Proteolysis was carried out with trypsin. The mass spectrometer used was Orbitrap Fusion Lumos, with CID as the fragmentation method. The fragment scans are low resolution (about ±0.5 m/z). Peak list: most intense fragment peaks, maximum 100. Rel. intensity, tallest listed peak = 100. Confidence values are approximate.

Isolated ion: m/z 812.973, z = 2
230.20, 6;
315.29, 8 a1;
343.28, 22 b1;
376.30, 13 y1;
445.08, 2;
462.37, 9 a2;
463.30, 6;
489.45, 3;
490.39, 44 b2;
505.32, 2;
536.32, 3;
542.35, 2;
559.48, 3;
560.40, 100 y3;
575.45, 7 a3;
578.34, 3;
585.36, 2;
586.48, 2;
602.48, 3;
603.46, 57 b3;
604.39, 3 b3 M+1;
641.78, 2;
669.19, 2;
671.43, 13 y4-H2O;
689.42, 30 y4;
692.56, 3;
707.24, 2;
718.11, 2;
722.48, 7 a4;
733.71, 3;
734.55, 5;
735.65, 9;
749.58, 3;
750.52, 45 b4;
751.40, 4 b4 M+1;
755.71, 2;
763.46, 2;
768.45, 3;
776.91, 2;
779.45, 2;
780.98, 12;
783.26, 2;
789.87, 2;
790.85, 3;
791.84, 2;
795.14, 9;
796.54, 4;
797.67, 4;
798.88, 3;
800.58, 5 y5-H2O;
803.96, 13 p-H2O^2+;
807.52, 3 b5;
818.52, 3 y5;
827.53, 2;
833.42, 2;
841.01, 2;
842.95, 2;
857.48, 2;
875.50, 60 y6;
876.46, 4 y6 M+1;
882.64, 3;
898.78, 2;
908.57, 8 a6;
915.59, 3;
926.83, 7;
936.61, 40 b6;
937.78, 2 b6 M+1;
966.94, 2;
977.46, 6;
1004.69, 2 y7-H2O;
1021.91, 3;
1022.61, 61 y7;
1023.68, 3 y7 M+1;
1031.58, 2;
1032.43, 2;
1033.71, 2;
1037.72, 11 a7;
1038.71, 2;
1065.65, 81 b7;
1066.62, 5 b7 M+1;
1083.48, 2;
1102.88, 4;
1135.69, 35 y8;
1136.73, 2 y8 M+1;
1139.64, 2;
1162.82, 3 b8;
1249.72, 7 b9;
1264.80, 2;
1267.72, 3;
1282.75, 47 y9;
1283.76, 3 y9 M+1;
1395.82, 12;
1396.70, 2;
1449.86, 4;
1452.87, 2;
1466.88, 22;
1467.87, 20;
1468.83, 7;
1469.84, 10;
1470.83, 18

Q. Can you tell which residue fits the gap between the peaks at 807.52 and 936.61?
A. The spacing comes out at 129.09. That corresponds to glutamate (E), residue mass 129.04.

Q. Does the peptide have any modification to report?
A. Yes, modified as follows: a TMT 6/10/11-plex tag on the N-terminus and a TMT 6/10/11-plex tag on K10.

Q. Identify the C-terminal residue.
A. The residue is lysine (K).

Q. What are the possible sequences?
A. [+229.1629]-LFLFGEEPSK[+229.1629]
Confidence: 0.99
Could also be: n/a

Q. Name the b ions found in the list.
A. b1, b2, b3, b4, b5, b6, b7, b8 and b9.

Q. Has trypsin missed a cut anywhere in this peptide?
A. Zero.